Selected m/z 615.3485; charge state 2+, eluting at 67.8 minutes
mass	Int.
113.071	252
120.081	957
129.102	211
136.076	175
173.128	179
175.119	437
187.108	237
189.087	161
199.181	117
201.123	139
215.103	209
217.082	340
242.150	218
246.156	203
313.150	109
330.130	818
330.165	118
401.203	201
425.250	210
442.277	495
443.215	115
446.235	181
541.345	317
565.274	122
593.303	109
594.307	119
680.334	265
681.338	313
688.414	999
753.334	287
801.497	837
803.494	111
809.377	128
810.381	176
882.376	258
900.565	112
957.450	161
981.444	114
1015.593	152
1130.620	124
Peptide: VDDVLFVPGIR
Est. probability: 99%
Not ruled out: none found
Mods: none
Monoisotopic mass: 1228.6816 Da
Explained intensity: 56%
Bonds covered: 8 of 10
Neutral mass: 1228.682 Da
Termini: one end was not made by the enzyme
Annotation:
m/z 120.081: imm F
m/z 175.119: y1
m/z 187.108: a2
m/z 215.103: b2
m/z 330.130: b3
m/z 425.250: y4-NH3
m/z 442.277: y4
m/z 443.215: internal DDVL
m/z 541.345: y5
m/z 688.414: y6
m/z 801.497: y7
m/z 900.565: y8
m/z 1015.593: y9
m/z 1130.620: y10

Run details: Enzyme used for proteolysis: trypsin. Fragmentation by HCD; spectra measured on Orbitrap Exploris 480.